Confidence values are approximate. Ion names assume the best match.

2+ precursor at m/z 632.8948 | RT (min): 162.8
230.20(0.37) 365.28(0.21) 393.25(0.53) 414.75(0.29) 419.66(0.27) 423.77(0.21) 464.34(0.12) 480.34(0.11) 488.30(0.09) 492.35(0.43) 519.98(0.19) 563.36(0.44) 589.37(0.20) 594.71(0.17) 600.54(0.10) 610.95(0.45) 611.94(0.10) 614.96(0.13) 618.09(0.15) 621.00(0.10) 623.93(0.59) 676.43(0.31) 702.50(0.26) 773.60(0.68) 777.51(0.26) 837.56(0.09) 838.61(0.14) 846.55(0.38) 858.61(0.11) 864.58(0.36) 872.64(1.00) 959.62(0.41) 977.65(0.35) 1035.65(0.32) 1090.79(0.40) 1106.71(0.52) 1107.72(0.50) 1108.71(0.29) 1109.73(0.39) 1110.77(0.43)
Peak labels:
365.28 → a1
393.25 → b1
464.34 → a2
488.30 → y4
492.35 → b2
563.36 → b3
589.37 → y5
623.93 → prec-H2O^2
676.43 → b4
702.50 → y6
773.60 → y7
777.51 → b5
846.55 → b6-H2O
864.58 → b6
872.64 → y8
959.62 → b7-H2O
977.65 → b7
1090.79 → b8
Call: (tmt)-YVALTSLLR
Assignment confidence: confident
Alternative assignments: none
Modifications: a TMT 6/10/11-plex tag on the N-terminus; Chemical formula: C56[13C]4H102N13[15N]O15; Monoisotopic mass: 1263.7754 Da; Precursor mass error: -0.2 ppm; Intensity explained: 56%; Bonds covered: 8 of 8; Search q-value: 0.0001; Protein match: AP-1 complex subunit gamma-like 2 (AP1G2, O75843); Location: 327-335; Taxon: Homo sapiens; Precursor neutral mass: 1263.775 Da

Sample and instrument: The sample material stems from Homo sapiens. Recorded for this sample: run type: fraction series; strain: Jurkat; material: cells; health: T-cell acute lymphoblastic leukemia cell line; time: 4 hours; tmt channels: vehicle (DMSO) x3, ALV1 1 µM, ALV2 1 µM; fraction: 8. Digestion of the proteins employed trypsin. The instrument in this experiment was Orbitrap Fusion Lumos; ions were fragmented by CID. Fragments were measured at unit resolution, so match them within 0.5 m/z.